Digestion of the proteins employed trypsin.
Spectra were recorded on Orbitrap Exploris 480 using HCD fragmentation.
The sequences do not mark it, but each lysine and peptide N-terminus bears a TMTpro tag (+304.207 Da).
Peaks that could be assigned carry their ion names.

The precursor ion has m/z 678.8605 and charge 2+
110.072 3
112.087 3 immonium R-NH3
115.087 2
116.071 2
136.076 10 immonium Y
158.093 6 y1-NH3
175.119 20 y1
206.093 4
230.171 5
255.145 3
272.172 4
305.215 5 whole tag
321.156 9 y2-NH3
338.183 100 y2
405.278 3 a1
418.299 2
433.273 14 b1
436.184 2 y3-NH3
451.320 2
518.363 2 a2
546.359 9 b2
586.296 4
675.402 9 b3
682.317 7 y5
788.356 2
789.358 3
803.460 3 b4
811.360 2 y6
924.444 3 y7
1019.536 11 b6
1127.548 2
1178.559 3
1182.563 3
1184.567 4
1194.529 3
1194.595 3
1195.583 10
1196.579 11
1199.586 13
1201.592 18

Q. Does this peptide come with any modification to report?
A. No, there is none to report.

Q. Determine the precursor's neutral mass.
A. 1355.706 Da, obtained as 2 × (m/z − 1.00728).

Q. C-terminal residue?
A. Arginine, i.e. R.

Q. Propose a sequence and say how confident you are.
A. QLEQTDYR (prob. 0.99)